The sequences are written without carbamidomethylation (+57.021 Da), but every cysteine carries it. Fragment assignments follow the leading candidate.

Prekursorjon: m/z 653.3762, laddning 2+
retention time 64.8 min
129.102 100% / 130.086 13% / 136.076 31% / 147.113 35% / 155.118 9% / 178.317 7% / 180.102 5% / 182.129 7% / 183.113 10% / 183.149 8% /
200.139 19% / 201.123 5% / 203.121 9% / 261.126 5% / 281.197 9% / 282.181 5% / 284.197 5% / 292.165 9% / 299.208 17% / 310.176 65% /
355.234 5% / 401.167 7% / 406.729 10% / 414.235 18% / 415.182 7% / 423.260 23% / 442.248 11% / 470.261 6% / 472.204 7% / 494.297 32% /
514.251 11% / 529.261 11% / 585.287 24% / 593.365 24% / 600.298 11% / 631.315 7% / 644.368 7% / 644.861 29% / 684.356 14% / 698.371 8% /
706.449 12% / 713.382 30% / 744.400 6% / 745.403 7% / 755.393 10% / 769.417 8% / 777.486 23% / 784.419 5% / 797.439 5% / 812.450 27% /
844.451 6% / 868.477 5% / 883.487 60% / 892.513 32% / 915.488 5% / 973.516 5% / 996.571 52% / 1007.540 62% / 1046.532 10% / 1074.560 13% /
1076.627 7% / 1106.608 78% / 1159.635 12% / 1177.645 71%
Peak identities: 129.10 -> y1-H2O, 1106.61 -> y10, 1177.65 -> y11, 310.18 -> y2, 1007.54 -> y9, 883.49 -> b9, 996.57 -> b10, 147.11 -> y1, 494.30 -> y4, 892.51 -> y8, 136.08 -> immonium Y, 713.38 -> b7, 644.86 -> p-NH3^2+, 812.45 -> b8, 593.37 -> y5, 777.49 -> y7, 423.26 -> y3, 200.14 -> b2, 414.24 -> b4, 299.21 -> b3, 130.09 -> y1-NH3, 706.45 -> y6, 1159.64 -> b11, 600.30 -> b6, 442.25 -> b9^2+, 529.26 -> b5, 406.73 -> b8^2+, 183.11 -> b2-NH3, 281.20 -> b3-H2O, 292.17 -> y2-H2O, 415.18 -> int. DDAI, 644.37 -> p-H2O^2+, 401.17 -> int. AVDD, 182.13 -> b2-H2O, 355.23 -> int. AIVA, 284.20 -> int. AIV, 282.18 -> b3-NH3
Call: KAVDDAIVALYK - 99%
Mods: none; Elemental formula: C60H100N14O18; Calculated monoisotopic mass: 1304.7340 Da; Mass error: +2.9 ppm; Bond coverage: 11 of 11; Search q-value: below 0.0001; Precursor neutral mass: 1304.738 Da; Residues the ladder does not order: none

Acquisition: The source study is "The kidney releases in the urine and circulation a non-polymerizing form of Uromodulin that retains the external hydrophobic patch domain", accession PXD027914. Conditions of this sample: organism: Homo sapiens; method: Orbitrap Fusion Lumos, trypsin digest, EThcD. Digestion: trypsin. The data were collected using HCD fragmentation.